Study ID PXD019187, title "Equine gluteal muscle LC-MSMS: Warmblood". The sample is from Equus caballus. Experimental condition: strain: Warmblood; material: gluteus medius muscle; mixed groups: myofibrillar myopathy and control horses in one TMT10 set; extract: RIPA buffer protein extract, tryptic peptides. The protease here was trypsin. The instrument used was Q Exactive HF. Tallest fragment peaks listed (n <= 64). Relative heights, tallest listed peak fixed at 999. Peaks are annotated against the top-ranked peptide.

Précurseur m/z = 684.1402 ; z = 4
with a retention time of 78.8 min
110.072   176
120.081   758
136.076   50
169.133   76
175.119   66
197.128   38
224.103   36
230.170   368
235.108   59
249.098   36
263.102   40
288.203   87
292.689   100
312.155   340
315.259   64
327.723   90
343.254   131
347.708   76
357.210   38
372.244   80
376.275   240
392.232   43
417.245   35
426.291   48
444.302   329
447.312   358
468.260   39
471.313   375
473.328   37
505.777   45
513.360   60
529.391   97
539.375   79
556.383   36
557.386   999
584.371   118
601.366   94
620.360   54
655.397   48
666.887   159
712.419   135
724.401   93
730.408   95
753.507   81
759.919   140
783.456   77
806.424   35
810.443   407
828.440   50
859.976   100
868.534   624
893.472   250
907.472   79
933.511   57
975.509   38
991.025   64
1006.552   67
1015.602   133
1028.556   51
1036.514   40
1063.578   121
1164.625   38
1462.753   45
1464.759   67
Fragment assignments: y1 +K(+229.16) 376.275 | y2 +A 447.312 | y3 +H 584.371 | y3 2+ 292.689 | y4 2+ +E 357.210 | y5 +D 828.440 | y6 +F 975.509 | y7 2+ +K(+229.16) 666.887 | y8 2+ +D 724.401 | y9 2+ +A 759.919 | y10 2+ +T 810.443 | y11 2+ +V 859.976 | y12 2+ +F 933.511 | y13 2+ +D 991.025 | b1 +(+229.16)-I 343.254 | b2 +T 444.302 | b3 +L 557.386 | b5 +PV 753.507 | b6 +D 868.534 | b7 +F 1015.602 | b2-H2O 426.291 | b3-H2O 539.375 | a1 315.259 | a3 529.391 | PV-CO internal 169.133 | PV internal 197.128 | DF-CO internal 235.108 | DF internal 263.102 | PVD internal 312.155 | DK(+229.16)F internal 620.360 | imm(H) 110.072 | imm(F) 120.081 | tag ion 230.170
First choice: (+229.16)-ITLPVDFVTADK(+229.16)FDEHAK(+229.16) (0.99)
Modifications: a TMT 6/10/11-plex tag on the N-terminus, a TMT 6/10/11-plex tag on K12 and a TMT 6/10/11-plex tag on K18
Chemical formula: C118[13C]12H204N25[15N]3O35
Calculated mass: 2732.5358 Da
Mass error: -1.5 ppm
Bond coverage: 16 of 17
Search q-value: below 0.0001
Observed mass: 2732.532 Da
Residues whose order the peaks leave open: P4-V5